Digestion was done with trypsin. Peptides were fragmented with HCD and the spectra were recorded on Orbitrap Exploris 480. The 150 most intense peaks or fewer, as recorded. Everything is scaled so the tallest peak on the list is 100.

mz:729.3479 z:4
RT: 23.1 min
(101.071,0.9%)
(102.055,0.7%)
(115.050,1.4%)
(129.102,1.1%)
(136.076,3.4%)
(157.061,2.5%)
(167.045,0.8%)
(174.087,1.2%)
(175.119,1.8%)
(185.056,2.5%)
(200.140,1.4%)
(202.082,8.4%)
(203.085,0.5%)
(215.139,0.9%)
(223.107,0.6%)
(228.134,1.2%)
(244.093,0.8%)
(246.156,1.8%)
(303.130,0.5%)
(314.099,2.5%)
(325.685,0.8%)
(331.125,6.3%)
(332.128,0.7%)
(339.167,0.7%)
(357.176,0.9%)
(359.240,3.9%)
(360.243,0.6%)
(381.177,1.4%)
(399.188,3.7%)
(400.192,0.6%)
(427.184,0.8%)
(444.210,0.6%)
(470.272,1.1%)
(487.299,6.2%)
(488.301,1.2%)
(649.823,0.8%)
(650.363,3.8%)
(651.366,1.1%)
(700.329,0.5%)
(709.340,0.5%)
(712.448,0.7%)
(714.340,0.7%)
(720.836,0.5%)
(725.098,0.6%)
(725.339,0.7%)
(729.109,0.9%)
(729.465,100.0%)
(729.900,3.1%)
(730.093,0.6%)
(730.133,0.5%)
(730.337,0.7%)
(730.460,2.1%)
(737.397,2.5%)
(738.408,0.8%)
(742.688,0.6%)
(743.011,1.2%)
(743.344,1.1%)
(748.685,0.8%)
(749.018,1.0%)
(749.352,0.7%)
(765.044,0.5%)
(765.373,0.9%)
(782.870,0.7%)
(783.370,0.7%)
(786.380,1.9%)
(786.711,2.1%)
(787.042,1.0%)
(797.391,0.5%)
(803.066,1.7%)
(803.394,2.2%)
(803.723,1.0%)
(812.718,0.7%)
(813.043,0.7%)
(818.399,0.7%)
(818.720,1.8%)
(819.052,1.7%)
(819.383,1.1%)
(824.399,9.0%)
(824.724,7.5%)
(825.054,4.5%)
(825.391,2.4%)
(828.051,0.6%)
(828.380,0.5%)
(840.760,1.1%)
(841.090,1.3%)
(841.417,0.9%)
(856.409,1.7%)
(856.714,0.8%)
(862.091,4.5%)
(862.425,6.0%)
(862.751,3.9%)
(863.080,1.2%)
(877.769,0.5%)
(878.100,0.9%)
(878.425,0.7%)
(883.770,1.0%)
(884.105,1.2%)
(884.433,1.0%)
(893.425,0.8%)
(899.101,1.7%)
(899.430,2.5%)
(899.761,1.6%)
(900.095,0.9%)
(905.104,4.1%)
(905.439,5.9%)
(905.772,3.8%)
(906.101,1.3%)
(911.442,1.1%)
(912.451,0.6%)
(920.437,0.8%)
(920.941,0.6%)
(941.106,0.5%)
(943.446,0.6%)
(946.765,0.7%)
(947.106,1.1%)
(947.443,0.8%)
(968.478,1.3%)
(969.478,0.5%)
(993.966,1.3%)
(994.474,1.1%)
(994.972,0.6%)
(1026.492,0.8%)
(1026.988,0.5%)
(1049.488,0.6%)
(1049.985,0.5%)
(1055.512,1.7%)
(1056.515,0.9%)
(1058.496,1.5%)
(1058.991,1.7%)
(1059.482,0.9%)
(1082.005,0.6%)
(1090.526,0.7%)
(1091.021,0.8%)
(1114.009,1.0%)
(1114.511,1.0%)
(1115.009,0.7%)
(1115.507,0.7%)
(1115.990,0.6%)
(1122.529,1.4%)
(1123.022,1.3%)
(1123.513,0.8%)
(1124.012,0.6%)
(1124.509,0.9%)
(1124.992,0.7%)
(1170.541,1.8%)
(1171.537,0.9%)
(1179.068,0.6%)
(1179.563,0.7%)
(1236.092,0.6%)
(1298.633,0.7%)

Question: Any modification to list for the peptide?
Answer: Yes, it carries oxidation on M11.

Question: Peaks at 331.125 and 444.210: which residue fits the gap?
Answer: Delta = 113.085; match: leucine or isoleucine (L/I) (residue mass 113.084).

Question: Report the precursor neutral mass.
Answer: 2913.362 Da, from (m/z − 1.00728) × 4.

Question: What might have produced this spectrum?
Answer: SNEINLQEFKM[+15.9949]HEKDSGSSSYQIAR (prob. 99%)

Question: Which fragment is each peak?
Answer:
m/z 101.071: Imm-Q
m/z 102.055: Imm-E
m/z 136.076: Imm-Y
m/z 174.087: a2
m/z 175.119: y1
m/z 185.056: b2-NH3
m/z 200.140: internal-IN-CO
m/z 202.082: b2
m/z 203.085: b2 isotope
m/z 228.134: internal-IN
m/z 244.093: internal-NE
m/z 246.156: y2
m/z 303.130: a3
m/z 314.099: b3-NH3
m/z 325.685: y5++
m/z 331.125: b3
m/z 332.128: b3 isotope
m/z 339.167: internal-NEI-H2O
m/z 357.176: internal-NEI
m/z 359.240: y3
m/z 360.243: y3 isotope
m/z 427.184: b4-NH3
m/z 444.210: b4
m/z 470.272: y4-NH3
m/z 487.299: y4
m/z 488.301: y4 isotope
m/z 649.823: y12++
m/z 650.363: y5
m/z 651.366: y5 isotope
m/z 714.340: y13++
m/z 725.098: precursor-NH3++++
m/z 737.397: y6
m/z 748.685: y19+++
m/z 749.018: y19+++ isotope
m/z 749.352: y19+++ 2nd isotope
m/z 782.870: y14++
m/z 783.370: y14++ isotope
m/z 786.380: y20+++
m/z 786.711: y20+++ isotope
m/z 787.042: y20+++ 2nd isotope
m/z 824.399: y21+++
m/z 862.091: y22+++
m/z 862.425: y22+++ isotope
m/z 905.104: y23+++
m/z 905.439: y23+++ isotope
m/z 905.772: y23+++ 2nd isotope
m/z 906.101: y23+++ 3rd isotope
m/z 920.437: y16++
m/z 920.941: y16++ isotope
m/z 968.478: y9
m/z 969.478: y9 isotope
m/z 993.966: y17++
m/z 994.474: y17++ isotope
m/z 994.972: y17++ 2nd isotope
m/z 1026.492: y18-CH4SO++
m/z 1026.988: y18-CH4SO++ isotope
m/z 1049.488: y18-H2O++
m/z 1049.985: y18-H2O++ isotope
m/z 1055.512: y10
m/z 1056.515: y10 isotope
m/z 1058.496: y18++
m/z 1058.991: y18++ isotope
m/z 1090.526: y19-CH4SO++
m/z 1091.021: y19-CH4SO++ isotope
m/z 1114.009: y19-NH3++
m/z 1114.511: y19-NH3++ isotope
m/z 1115.009: y19-NH3++ 2nd isotope
m/z 1115.507: y19-NH3++ 3rd isotope
m/z 1122.529: y19++
m/z 1123.022: y19++ isotope
m/z 1124.509: b20-NH3++
m/z 1170.541: y11
m/z 1171.537: y11 isotope
m/z 1179.068: y20++
m/z 1179.563: y20++ isotope
m/z 1236.092: y21++
m/z 1298.633: y12

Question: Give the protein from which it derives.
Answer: Small ribosomal subunit protein uS15 (rpsO, B2UNB0), residues 2 to 26.

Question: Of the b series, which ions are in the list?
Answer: b2, b3 and b4.

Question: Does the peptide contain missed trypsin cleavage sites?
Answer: 2 left uncut: after K10 and K14.

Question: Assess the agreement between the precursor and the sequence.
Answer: The theoretical value, m/z 729.3464, yields a relative error of +2.1 ppm.